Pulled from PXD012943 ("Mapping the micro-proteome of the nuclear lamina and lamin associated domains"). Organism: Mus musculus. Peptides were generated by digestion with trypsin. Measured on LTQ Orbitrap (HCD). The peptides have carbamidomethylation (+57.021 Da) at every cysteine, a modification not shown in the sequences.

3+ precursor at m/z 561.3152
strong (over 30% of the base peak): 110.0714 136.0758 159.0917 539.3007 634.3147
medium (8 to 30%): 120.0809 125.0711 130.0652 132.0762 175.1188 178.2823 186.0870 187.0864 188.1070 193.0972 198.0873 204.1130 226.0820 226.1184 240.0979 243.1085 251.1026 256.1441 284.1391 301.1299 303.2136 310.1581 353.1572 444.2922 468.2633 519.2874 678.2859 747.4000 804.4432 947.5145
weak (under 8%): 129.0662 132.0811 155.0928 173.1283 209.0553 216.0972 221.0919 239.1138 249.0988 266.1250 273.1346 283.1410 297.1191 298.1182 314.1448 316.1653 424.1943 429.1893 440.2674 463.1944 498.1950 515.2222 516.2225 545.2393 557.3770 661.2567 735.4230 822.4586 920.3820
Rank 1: K[Biotin]LAPVSLLDTDKR (highly likely)
Formula: C74H128N20O22S
Bond coverage: 9 of 12
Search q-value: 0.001
From protein: Protein AATF (Aatf, Q9JKX4)
Position in protein: 57-69
Taxon: Mus musculus
Residues whose order the peaks leave open: K1-L2, P4-V5, T10-D11
Labelled peaks: y1 (175.12); y2 (303.21); a2 (440.27); b2 (468.26); y4 (519.29); b3 (539.30); y5 (634.31); b5 (735.42); y6 (747.40); b6-H2O (804.44); b6 (822.46); y8 (947.51)